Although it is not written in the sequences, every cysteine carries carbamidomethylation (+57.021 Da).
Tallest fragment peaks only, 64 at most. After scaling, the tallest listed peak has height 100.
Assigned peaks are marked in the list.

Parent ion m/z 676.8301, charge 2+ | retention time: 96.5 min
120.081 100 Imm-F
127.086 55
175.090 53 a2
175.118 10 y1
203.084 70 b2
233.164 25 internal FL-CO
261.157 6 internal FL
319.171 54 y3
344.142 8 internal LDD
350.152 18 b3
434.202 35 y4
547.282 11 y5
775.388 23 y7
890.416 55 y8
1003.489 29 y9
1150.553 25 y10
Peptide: AMFLDDLLN[+0.9840]GSR, probability 0.99
PTMs: deamidation on N9 | Chemical formula: C58H93N15O20S | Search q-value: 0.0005

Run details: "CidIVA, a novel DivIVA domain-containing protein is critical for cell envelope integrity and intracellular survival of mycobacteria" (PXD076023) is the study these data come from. Experimental condition: organism: Mycobacterium smegmatis; material: cell lysate immunoprecipitate; treatment: anti-FLAG pull-down; time: 12 h growth. Cleavage enzyme: trypsin. MS2 spectra: HCD, acquired on orbitrap.